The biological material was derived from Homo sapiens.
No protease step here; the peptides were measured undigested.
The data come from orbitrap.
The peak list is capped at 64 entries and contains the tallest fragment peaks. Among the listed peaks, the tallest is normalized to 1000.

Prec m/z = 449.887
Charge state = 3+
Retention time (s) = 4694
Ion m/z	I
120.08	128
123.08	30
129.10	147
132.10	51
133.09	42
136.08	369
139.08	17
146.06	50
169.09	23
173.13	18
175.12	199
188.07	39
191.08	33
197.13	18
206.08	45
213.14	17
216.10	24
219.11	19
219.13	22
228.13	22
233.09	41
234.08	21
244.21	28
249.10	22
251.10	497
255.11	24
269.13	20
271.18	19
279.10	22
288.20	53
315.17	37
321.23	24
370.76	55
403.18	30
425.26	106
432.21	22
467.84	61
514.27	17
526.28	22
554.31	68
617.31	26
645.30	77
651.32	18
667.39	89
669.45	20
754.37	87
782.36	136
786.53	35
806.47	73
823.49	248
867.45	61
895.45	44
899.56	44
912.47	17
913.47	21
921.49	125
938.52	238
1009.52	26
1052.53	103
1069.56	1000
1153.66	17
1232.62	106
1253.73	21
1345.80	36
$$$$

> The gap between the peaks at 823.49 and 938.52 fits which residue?
A gap of 115.03 fits aspartate (D), residue mass 115.03.

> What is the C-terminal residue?
Arginine (R)

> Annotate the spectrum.
- y8, 1069.56
- a2, 251.10
- imm Y, 136.08
- y6, 823.49
- y7, 938.52
- y1, 175.12
- y7-NH3, 921.49
- y3, 425.26
- y9, 1232.62
- y8-NH3, 1052.53
- y5, 667.39
- y6-NH3, 806.47
- y4, 554.31
- y2, 288.20
- internal MDR, 403.18
- b2, 279.10
- y8-H2O²⁺, 526.28
- y2-NH3, 271.18
- internal DRLE, 514.27
- y3²⁺, 213.14

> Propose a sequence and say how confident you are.
DYMDRLEHLR
Probability: 99%
Runners-up: none close

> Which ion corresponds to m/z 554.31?
The peak at m/z 554.31 comes from y4, that is, the last 4 residues (EHLR), charge 1+.

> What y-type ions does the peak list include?
y1, y2, y3, y4, y5, y6, y7, y8 and y9.

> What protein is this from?
mRNA (2'-O-methyladenosine-N(6)-)-methyltransferase (PCIF1, Q9H4Z3), residues 333 to 342.